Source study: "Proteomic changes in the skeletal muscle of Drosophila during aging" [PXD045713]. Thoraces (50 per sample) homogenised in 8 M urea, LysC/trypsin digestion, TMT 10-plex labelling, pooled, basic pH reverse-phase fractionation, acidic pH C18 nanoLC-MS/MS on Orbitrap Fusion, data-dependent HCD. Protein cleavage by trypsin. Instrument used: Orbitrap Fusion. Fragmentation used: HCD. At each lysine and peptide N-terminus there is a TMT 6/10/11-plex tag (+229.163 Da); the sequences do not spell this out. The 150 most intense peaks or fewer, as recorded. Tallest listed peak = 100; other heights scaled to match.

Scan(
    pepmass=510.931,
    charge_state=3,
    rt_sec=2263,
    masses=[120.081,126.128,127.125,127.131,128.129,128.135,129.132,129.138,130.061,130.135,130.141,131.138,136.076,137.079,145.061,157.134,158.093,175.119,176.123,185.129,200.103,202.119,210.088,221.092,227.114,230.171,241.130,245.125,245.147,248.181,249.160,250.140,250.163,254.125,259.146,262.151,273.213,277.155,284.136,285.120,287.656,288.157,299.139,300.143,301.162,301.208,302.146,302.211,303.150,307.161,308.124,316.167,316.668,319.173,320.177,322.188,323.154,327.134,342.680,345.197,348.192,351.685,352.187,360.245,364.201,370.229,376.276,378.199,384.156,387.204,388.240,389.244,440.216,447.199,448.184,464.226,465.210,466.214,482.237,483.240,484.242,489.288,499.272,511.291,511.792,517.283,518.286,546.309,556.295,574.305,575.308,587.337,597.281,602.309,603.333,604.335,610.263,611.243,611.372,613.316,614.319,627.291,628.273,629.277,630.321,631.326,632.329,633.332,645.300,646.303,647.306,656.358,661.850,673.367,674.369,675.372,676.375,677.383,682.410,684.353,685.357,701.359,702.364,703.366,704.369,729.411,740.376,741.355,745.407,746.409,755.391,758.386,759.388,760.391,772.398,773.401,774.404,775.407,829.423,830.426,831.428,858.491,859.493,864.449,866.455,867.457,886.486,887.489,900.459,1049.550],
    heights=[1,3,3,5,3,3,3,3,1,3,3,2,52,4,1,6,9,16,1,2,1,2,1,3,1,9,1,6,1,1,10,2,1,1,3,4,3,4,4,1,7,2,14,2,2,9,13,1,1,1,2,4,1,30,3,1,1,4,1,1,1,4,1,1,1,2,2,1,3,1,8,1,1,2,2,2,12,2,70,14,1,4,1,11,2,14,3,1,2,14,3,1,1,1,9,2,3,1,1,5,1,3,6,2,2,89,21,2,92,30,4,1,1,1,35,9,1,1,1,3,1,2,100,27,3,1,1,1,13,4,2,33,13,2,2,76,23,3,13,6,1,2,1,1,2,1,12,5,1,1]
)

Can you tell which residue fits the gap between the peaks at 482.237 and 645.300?
Here the gap is 163.063, a match for tyrosine (Y) with its residue mass of 163.063.

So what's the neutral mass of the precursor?
1529.771 Da; that is (m/z − 1.00728) times 3.

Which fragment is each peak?
126.13 is tag reporter; 127.13 is tag reporter; 127.13 is tag reporter; 128.13 is tag reporter; 128.14 is tag reporter; 129.13 is tag reporter; 129.14 is tag reporter; 130.14 is tag reporter; 130.14 is tag reporter; 131.14 is tag reporter; 136.08 is immonium Y; 137.08 is immonium Y M+1; 145.06 is internal-GS; 157.13 is internal-AL-CO; 158.09 is y1-NH3; 175.12 is y1; 176.12 is y1 M+1; 185.13 is internal-AL; 200.10 is internal-GAA; 221.09 is internal-YG; 230.17 is intact tag; 245.13 is y2-NH3; 249.16 is internal-LY-CO; 250.16 is internal-LY-CO M+1; 262.15 is y2; 273.21 is a1; 277.16 is internal-LY; 299.14 is internal-YY-CO; 300.14 is internal-YY-CO M+1; 301.16 is y3-H2O; 301.21 is b1; 302.15 is y3-NH3; 302.21 is b1 M+1; 303.15 is y3-NH3 M+1; 308.12 is internal-YGS; 319.17 is y3; 320.18 is y3 M+1; 323.15 is y5^2+; 327.13 is internal-YY; 348.19 is internal-ALY; 360.25 is a2; 370.23 is b2-H2O; 384.16 is internal-YYG; 388.24 is b2; 389.24 is b2 M+1; 440.22 is internal-LYY; 464.23 is y4-H2O; 465.21 is y4-NH3; 466.21 is y4-NH3 M+1; 482.24 is y4; 483.24 is y4 M+1; 484.24 is y4 M+2; 489.29 is a3; 499.27 is b3-H2O; 517.28 is b3; 518.29 is b3 M+1; 546.31 is a4; 556.30 is b4-H2O; 574.31 is b4; 575.31 is b4 M+1; 603.33 is a5; 604.34 is a5 M+1; 613.32 is b5-H2O; 614.32 is b5-H2O M+1; 627.29 is y5-H2O; 628.27 is y5-NH3; 629.28 is y5-NH3 M+1; 631.33 is b5; 632.33 is b5 M+1; 633.33 is b5 M+2; 645.30 is y5; 646.30 is y5 M+1; 647.31 is y5 M+2; 674.37 is a6; 675.37 is a6 M+1; 676.38 is a6 M+2; 684.35 is b6-H2O; 685.36 is b6-H2O M+1; 702.36 is b6; 703.37 is b6 M+1; 704.37 is b6 M+2; 740.38 is y6-H2O; 741.36 is y6-NH3; 745.41 is a7; 746.41 is a7 M+1; 755.39 is b7-H2O; 758.39 is y6; 759.39 is y6 M+1; 760.39 is y6 M+2; 773.40 is b7; 774.40 is b7 M+1; 775.41 is b7 M+2; 829.42 is y7; 830.43 is y7 M+1; 831.43 is y7 M+2; 858.49 is a8; 859.49 is a8 M+1; 886.49 is b8; 887.49 is b8 M+1; 900.46 is y8; 1049.55 is b9

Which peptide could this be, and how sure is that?
1) ASEGGAALYYGSR, probability 0.99

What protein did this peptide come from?
J domain-containing protein (jdp, Q9TVP3), residues 163 to 175; the same sequence is also encoded elsewhere (other genes: 1).